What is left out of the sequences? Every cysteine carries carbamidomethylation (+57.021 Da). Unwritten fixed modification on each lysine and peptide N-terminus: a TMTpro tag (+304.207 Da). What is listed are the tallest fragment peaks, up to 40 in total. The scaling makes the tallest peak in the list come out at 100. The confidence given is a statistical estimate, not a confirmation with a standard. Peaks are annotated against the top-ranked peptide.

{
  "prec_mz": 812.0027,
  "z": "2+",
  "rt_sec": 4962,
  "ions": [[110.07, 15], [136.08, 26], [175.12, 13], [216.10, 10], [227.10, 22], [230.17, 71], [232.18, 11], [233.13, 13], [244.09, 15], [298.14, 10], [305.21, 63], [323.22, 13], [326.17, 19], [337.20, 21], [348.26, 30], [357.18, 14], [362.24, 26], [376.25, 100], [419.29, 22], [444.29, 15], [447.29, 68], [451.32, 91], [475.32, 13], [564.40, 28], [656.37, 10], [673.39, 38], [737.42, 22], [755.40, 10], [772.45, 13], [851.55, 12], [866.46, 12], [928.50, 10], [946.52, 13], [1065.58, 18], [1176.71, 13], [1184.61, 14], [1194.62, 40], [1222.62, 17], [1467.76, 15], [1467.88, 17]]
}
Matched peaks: y1 451.32, y2 564.40, y5 851.55, y8 1176.71, b1 376.25, b2 447.29, b4 673.39, b5 772.45, b7 946.52, b7-H2O 928.50, a1 348.26, a2 419.29, internal-PE 227.10, internal-APE 298.14, internal-PEV 326.17, cleaved tag 305.21
Shortlist:
1. AAPEVSSIIK: 0.99
Formula: C61[13C]14H129N13[15N]4O21
Calculated monoisotopic mass: 1621.9900 Da
Precursor error: +0.5 ppm
Bonds covered: 7 of 9
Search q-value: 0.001
Species: Mus musculus

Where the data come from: Species sampled: Mus musculus. Sample conditions: material: chondrocytes; extract: total protein (unenriched); fraction: 08. The digestion used trypsin. The mass spectrometer was Orbitrap Fusion Lumos.